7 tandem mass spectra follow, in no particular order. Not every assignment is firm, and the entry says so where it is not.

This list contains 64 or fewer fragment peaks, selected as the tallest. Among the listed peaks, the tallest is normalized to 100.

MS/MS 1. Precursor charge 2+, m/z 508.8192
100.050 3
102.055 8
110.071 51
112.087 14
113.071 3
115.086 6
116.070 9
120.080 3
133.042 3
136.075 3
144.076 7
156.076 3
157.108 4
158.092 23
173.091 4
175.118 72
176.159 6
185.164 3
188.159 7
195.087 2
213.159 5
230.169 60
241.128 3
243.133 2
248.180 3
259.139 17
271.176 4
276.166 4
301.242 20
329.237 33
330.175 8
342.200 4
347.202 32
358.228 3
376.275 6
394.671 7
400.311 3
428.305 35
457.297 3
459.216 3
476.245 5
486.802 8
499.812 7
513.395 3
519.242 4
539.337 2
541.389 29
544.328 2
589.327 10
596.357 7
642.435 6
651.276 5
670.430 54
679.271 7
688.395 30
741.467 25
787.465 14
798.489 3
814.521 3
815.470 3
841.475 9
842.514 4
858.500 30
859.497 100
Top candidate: [TMT6plex]-VVIEATR
Posterior probability: 95%
Precursor mass error: +0.9 ppm; Backbone bonds with an ion: 6 of 6; Protein: MAM domain-containing protein (NEMVEDRAFT_v1g199073, A7RM00); Organism: Nematostella vectensis; Precursor neutral mass: 1015.624 Da
Peaks accounted for: y1 at 175.118, y2 at 276.166, y3 at 347.202, y4 at 476.245, y5 at 589.327, y6 at 688.395, b1 at 329.237, b2 at 428.305, b3 at 541.389, b4 at 670.430, b5 at 741.467, b6 at 842.514, y1-H2O at 157.108, y1-NH3 at 158.092, y2-NH3 at 259.139, y3-NH3 at 330.175, y4-NH3 at 459.216, a1 at 301.242, a2 at 400.311, a3 at 513.395, a4 at 642.435, a6 at 814.521, precursor-H2O++ at 499.812, int(AT) at 173.091, int(VI-CO) at 185.164, int(VI) at 213.159, int(IE) at 243.133, int(VIE) at 342.200, E immonium at 102.055, R-NH3 immonium at 112.087, intact tag at 230.169

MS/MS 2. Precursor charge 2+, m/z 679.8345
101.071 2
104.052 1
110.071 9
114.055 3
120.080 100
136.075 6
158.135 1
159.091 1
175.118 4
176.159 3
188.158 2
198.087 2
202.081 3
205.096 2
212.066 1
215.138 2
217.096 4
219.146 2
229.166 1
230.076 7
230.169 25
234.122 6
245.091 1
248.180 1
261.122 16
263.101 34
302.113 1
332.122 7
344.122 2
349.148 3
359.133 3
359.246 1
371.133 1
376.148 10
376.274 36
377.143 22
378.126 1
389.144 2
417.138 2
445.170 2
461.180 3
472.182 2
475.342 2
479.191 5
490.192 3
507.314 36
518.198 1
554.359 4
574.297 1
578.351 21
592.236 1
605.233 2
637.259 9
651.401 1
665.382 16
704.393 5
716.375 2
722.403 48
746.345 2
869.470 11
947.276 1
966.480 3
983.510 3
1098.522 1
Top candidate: [Acetyl]-AFDNFGSAMK[TMT6plex]
Posterior probability: 99%
Precursor mass error: +0.4 ppm; Backbone bonds with an ion: 9 of 9; Protein: DNA helicase (NEMVEDRAFT_v1g238226, A7RH48); Organism: Nematostella vectensis; Precursor neutral mass: 1357.654 Da
Peaks accounted for: y1 at 376.274, y2 at 507.314, y3 at 578.351, y4 at 665.382, y5 at 722.403, y6 at 869.470, y7 at 983.510, b1 at 114.055, b2 at 261.122, b3 at 376.148, b4 at 490.192, b5 at 637.259, y1-NH3 at 359.246, y5-H2O at 704.393, y7-NH3 at 966.480, b4-H2O at 472.182, int(DN-CO) at 202.081, int(FG) at 205.096, int(DN) at 230.076, int(FD) at 263.101, int(FDN) at 377.143, M immonium at 104.052, F immonium at 120.080, intact tag at 230.169

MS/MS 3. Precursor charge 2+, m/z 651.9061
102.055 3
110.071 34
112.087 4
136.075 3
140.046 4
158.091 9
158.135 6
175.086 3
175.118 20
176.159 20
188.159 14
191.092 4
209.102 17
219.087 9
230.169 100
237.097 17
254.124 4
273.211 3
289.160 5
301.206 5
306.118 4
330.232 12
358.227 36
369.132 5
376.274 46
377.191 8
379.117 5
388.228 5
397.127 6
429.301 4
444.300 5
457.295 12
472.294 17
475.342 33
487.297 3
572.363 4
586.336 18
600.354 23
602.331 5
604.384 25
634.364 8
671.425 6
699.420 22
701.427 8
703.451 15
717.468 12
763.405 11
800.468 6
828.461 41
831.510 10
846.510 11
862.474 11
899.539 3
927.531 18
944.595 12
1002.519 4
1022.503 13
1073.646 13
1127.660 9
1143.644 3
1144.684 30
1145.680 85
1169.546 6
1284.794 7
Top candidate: [TMT6plex]-QVELEVK[TMT6plex]
Posterior probability: 90%
Precursor mass error: +1.2 ppm; Backbone bonds with an ion: 6 of 6; Protein: Cleavage and polyadenylation specificity factor subunit 2 (NEMVEDRAFT_v1g89357, A7RPX1); Organism: Nematostella vectensis; Precursor neutral mass: 1301.798 Da
Peaks accounted for: y1 at 376.274, y2 at 475.342, y3 at 604.384, y4 at 717.468, y5 at 846.510, b1 at 358.227, b2 at 457.295, b3 at 586.336, b4 at 699.420, b5 at 828.461, b6 at 927.531, a1 at 330.232, a2 at 429.301, a4 at 671.425, a5 at 800.468, a6 at 899.539, E immonium at 102.055, intact tag at 230.169

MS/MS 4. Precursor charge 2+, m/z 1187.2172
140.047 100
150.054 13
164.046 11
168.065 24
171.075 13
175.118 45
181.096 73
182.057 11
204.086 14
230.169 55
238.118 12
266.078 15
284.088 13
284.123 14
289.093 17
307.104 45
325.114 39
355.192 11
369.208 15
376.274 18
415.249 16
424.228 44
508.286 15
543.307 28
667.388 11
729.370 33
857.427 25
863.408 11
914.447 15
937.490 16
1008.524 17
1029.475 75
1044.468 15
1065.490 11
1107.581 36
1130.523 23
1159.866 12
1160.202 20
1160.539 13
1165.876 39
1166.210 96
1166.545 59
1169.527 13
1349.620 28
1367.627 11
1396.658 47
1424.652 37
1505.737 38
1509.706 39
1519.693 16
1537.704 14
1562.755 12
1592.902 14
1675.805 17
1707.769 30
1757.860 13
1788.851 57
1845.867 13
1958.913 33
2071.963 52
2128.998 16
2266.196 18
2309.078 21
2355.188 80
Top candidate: no reliable match
Precursor neutral mass: 2372.420 Da

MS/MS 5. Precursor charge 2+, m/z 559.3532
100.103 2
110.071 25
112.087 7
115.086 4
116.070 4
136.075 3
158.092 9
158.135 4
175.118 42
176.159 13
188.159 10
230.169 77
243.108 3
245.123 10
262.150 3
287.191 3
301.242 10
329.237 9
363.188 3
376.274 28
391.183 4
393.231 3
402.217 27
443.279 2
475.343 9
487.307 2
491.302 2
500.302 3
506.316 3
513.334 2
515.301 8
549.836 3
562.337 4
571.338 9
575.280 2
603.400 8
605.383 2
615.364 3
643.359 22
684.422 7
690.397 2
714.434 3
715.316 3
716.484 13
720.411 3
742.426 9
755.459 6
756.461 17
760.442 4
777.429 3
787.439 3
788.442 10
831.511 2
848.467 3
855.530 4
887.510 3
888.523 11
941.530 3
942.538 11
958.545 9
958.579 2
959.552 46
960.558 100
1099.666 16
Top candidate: [TMT6plex]-GDLVGAK[TMT6plex]
Posterior probability: 30%
Next best: something unlisted, probability 70%
Precursor neutral mass: 1116.692 Da
Peaks accounted for: y1 at 376.274, y4 at 603.400, y5 at 716.484, y6 at 831.511, b1 at 287.191, b2 at 402.217, b3 at 515.301, b6 at 742.426, a3 at 487.307, a6 at 714.434, intact tag at 230.169

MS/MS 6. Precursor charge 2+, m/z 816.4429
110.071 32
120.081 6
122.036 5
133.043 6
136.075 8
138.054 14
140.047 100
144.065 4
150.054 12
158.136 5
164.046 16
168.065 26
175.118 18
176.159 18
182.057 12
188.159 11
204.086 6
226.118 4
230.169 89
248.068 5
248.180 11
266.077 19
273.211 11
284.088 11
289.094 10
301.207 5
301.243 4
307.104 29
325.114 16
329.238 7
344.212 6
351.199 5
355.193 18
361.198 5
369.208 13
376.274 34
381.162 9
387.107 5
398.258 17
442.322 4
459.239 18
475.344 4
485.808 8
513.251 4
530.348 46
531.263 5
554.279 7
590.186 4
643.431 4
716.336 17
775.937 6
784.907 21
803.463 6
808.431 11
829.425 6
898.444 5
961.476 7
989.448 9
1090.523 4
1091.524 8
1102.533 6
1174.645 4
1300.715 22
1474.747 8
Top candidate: [TMT6plex]-NDQEIC[Carbamidomethyl]LPGK[TMT6plex]
Posterior probability: 95%
Precursor mass error: -2.6 ppm; Backbone bonds with an ion: 7 of 9; Protein: BTB domain-containing protein (NEMVEDRAFT_v1g248552, A7T1W2); Organism: Nematostella vectensis; Precursor neutral mass: 1630.871 Da
Peaks accounted for: y1 at 376.274, y3 at 530.348, y4 at 643.431, y5 at 803.463, b1 at 344.212, b2 at 459.239, b4 at 716.336, b5 at 829.425, b6 at 989.448, b7 at 1102.533, C(cam) immonium at 133.043, intact tag at 230.169

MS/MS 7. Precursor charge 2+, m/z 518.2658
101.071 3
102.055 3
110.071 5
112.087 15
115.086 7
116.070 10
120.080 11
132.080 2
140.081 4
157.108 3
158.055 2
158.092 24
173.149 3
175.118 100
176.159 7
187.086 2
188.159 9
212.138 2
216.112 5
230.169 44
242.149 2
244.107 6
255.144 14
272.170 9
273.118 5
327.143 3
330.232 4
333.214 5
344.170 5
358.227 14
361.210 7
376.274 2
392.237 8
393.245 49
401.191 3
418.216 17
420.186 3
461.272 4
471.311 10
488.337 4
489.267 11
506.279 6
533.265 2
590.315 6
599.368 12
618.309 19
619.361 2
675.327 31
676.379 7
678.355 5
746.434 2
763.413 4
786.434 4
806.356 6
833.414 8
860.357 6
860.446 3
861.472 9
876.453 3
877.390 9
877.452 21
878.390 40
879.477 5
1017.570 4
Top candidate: [TMT6plex]-MGAEGWR
Posterior probability: 50%
Next best: something unlisted, probability 50%
Precursor neutral mass: 1034.517 Da
Peaks accounted for: y1 at 175.118, y3 at 418.216, b1 at 361.210, b3 at 489.267, b4 at 618.309, b5 at 675.327, y1-H2O at 157.108, y1-NH3 at 158.092, y2-NH3 at 344.170, y3-NH3 at 401.191, a1 at 333.214, a3 at 461.272, a4 at 590.315, E immonium at 102.055, R-NH3 immonium at 112.087, intact tag at 230.169

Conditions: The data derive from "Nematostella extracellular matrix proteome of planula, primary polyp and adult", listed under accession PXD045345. Organism: Nematostella vectensis. Protease for the digest: trypsin. MS/MS acquired on Q Exactive.